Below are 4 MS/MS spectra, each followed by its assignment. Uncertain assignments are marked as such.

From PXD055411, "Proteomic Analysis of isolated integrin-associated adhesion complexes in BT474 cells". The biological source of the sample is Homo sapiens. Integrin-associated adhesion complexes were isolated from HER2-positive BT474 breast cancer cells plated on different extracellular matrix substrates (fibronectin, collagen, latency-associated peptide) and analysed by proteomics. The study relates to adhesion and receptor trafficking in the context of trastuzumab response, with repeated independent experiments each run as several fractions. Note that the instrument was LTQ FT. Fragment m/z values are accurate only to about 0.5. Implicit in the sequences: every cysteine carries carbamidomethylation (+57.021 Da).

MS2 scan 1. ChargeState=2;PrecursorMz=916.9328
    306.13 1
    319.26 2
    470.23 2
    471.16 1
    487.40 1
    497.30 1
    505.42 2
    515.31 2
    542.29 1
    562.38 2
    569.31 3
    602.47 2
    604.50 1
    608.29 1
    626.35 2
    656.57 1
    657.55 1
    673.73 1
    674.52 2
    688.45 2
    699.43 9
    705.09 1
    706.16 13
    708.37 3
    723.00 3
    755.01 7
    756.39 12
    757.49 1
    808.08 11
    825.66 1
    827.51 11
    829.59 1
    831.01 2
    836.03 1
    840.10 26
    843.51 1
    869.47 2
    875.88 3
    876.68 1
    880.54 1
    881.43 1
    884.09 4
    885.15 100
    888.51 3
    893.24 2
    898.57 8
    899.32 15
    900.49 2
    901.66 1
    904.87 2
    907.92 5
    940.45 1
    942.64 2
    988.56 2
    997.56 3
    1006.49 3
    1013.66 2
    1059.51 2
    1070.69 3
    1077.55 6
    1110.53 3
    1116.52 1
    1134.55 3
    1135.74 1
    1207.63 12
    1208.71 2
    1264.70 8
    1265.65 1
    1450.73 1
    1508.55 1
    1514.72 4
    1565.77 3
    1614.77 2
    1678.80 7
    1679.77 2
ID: GPP[Oxidation]GPM[Oxidation]GPP[Oxidation]GLAGPPGESGR
How sure: favoured
Lower-ranked matches: GPP[Oxidation]GP[Oxidation]MGPP[Oxidation]GLAGPPGESGR - outside chance
Localization is not certain.
Peak annotations for the first candidate:
| m/z | ion |
|---|---|
| 319.26 | y3 |
| 602.47 | y6 |
| 699.43 | y7 |
| 756.39 | y8 |
| 827.51 | y9 |
| 997.56 | y11 |
| 1110.53 | y12 |
| 1207.63 | y13 |
| 1264.70 | y14 |
| 706.16 | y15(2+) |
| 755.01 | y16(2+) |
| 1565.77 | y17 |
| 1678.80 | y18 |
| 840.10 | y18(2+) |
| 888.51 | y19(2+) |
| 569.31 | b6 |
| 626.35 | b7 |
| 1006.49 | b11 |
| 1077.55 | b12 |
| 1134.55 | b13 |
| 1514.72 | b17 |
| 1059.51 | b12-H2O |
| 907.92 | prec-H2O(2+) |
| 757.49 | y8+i |
| 1135.74 | b13+i |
| 1208.71 | y13+i |
| 1265.65 | y14+i |
| 1679.77 | y18+i |

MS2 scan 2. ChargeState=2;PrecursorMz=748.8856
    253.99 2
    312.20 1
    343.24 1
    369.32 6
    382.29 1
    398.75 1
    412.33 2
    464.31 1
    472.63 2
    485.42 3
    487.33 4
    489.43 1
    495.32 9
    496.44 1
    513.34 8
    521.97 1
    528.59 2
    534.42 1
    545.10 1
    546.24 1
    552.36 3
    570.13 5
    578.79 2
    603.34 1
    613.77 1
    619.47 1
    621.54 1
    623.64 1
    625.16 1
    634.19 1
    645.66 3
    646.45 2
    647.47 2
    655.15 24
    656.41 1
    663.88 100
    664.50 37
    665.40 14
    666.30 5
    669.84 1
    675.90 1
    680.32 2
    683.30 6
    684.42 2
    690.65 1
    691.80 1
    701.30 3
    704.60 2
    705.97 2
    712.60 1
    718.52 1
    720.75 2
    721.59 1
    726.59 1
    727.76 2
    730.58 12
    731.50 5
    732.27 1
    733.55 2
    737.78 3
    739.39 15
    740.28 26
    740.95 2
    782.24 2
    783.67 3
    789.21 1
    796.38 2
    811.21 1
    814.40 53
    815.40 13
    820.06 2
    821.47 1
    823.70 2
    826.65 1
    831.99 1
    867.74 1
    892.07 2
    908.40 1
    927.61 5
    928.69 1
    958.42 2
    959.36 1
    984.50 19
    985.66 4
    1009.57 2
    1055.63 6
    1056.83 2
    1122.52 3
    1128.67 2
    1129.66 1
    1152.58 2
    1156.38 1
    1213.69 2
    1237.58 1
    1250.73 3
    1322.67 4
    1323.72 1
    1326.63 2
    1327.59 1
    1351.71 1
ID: GLP[Oxidation]GTAGLP[Oxidation]GMK[Oxidation]GHR
How sure: favoured
Lower-ranked matches: GLP[Oxidation]GTAGLPGM[Oxidation]K[Oxidation]GHR - outside chance
Localization is not certain.
Peak annotations for the first candidate:
| m/z | ion |
|---|---|
| 369.32 | y3 |
| 701.30 | y6 |
| 814.40 | y7 |
| 927.61 | y8 |
| 1055.63 | y10 |
| 663.88 | y13(2+) |
| 1128.67 | b12 |
| 1322.67 | b14 |
| 552.36 | b7-H2O |
| 485.42 | a6 |
| 495.32 | b6-H2O or y4-H2O |
| 984.50 | y9 or b11 |
| 739.39 | prec-H2O(2+) |
| 815.40 | y7+i |
| 928.69 | y8+i |
| 1056.83 | y10+i |
| 1129.66 | b12+i |
| 1323.72 | b14+i |

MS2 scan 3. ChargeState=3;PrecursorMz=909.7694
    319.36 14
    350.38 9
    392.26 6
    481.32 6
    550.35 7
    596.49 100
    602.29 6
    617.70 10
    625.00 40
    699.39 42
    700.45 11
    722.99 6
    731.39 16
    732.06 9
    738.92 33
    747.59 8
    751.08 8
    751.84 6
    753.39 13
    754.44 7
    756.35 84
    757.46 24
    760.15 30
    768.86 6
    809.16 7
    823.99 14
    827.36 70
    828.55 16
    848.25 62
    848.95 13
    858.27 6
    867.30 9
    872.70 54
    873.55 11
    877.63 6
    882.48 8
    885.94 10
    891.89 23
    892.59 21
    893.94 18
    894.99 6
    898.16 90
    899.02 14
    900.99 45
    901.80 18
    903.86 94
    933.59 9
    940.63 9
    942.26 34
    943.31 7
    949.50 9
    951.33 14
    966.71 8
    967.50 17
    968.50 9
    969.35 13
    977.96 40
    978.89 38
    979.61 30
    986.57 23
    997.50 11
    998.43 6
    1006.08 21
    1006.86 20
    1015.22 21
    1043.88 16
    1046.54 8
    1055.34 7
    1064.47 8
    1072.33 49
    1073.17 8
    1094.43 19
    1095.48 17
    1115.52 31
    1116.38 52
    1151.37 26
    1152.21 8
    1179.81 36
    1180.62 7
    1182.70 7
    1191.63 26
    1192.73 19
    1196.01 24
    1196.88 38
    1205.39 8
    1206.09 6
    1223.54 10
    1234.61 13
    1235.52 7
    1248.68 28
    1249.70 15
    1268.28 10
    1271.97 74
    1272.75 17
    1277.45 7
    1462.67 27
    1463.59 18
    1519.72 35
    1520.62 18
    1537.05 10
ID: QGPSGASGERGPP[Oxidation]GPMGPPGLAGPPGESGR
How sure: uncertain
Lower-ranked matches: QGPSGASGERGPPGPM[Oxidation]GPPGLAGPPGESGR - outside chance; QGPSGASGERGPPGP[Oxidation]MGPPGLAGPPGESGR - outside chance; QGPSGASGERGP[Oxidation]PGPMGPPGLAGPPGESGR - outside chance
Localization is not certain.
Peak annotations for the first candidate:
| m/z | ion |
|---|---|
| 319.36 | y3 |
| 602.29 | y6 |
| 699.39 | y7 |
| 350.38 | y7(2+) |
| 756.35 | y8 |
| 827.36 | y9 |
| 940.63 | y10 |
| 997.50 | y11 |
| 1094.43 | y12 |
| 1191.63 | y13 |
| 596.49 | y13(2+) |
| 1248.68 | y14 |
| 625.00 | y14(2+) |
| 738.92 | y16(2+) |
| 823.99 | y18(2+) |
| 872.70 | y19(2+) |
| 900.99 | y20(2+) |
| 1043.88 | y22(2+) |
| 1072.33 | y23(2+) |
| 1115.52 | y24(2+) |
| 1151.37 | y25(2+) |
| 1179.81 | y26(2+) |
| 1271.97 | y28(2+) |
| 848.25 | y28(3+) |
| 867.30 | y29(3+) |
| 768.86 | b17(2+) |
| 951.33 | b21(2+) |
| 986.57 | b22(2+) |
| 1015.22 | b23(2+) |
| 1205.39 | b27(2+) |
| 1277.45 | b29(2+) |
| 481.32 | b6-NH3 |
| 753.39 | b9-H2O |
| 967.50 | b11-NH3 |
| 1064.47 | b12-NH3 |
| 1234.61 | b14-NH3 |
| 731.39 | b16-H2O(2+) |
| 1006.08 | b23-H2O(2+) |
| 1268.28 | b29-H2O(2+) |
| 1223.54 | y27(2+) or a14 |
| 903.86 | prec-H2O(3+) |
| 700.45 | y7+i |
| 754.44 | b9-H2O+i |
| 757.46 | y8+i |
| 828.55 | y9+i |
| 968.50 | b11-NH3+i |
| 998.43 | y11+i |
| 1095.48 | y12+i |
| 1192.73 | y13+i |
| 1235.52 | b14-NH3+i |
| 1249.70 | y14+i |

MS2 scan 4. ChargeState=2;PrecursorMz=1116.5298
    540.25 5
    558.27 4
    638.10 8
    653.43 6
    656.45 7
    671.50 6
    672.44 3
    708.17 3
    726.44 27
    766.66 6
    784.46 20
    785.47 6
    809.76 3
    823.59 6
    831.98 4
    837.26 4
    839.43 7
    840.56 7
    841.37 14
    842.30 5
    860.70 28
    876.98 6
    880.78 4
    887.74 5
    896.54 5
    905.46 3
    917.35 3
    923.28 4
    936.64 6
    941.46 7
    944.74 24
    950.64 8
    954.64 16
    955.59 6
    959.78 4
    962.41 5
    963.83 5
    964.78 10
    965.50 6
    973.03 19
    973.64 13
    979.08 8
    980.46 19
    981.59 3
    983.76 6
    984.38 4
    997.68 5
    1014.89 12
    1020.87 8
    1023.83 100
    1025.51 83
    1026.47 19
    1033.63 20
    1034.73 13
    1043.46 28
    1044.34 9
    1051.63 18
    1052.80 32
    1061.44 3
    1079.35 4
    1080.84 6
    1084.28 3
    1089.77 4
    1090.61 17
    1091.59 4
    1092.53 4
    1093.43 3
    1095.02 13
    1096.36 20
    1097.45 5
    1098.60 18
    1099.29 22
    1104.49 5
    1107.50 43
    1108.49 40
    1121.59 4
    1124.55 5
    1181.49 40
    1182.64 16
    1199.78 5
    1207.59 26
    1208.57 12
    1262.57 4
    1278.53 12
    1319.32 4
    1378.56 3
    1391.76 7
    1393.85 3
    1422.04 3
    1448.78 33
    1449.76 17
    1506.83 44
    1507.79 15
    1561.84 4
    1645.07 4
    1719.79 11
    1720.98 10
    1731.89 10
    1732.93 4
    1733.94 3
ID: GETGPAGRP[Oxidation]GEVGPP[Oxidation]GP[Oxidation]P[Oxidation]GPAGEK
How sure: probable
Peak annotations:
| m/z | ion |
|---|---|
| 558.27 | y6 |
| 671.50 | y7 |
| 784.46 | y8 |
| 841.37 | y9 |
| 954.64 | y10 |
| 1051.63 | y11 |
| 1207.59 | y13 |
| 1393.85 | y15 |
| 1506.83 | y16 |
| 831.98 | y17(2+) |
| 1719.79 | y18 |
| 860.70 | y18(2+) |
| 944.74 | y20(2+) |
| 973.03 | y21(2+) |
| 1023.83 | y22(2+) |
| 726.44 | b8 |
| 839.43 | b9 |
| 896.54 | b10 |
| 1025.51 | b11 |
| 1124.55 | b12 |
| 1181.49 | b13 |
| 1278.53 | b14 |
| 1391.76 | b15 |
| 1448.78 | b16 |
| 1561.84 | b17 |
| 1731.89 | b19 |
| 950.64 | b21(2+) |
| 540.25 | y6-H2O |
| 653.43 | y7-H2O |
| 1033.63 | y11-H2O |
| 1090.61 | y12-H2O |
| 997.68 | a11 |
| 1107.50 | prec-H2O(2+) |
| 672.44 | y7+i |
| 785.47 | y8+i |
| 842.30 | y9+i |
| 955.59 | y10+i |
| 1026.47 | b11+i |
| 1034.73 | y11-H2O+i |
| 1182.64 | b13+i |
| 1208.57 | y13+i |
| 1449.76 | b16+i |
| 1507.79 | y16+i |
| 1720.98 | y18+i |
| 1732.93 | b19+i |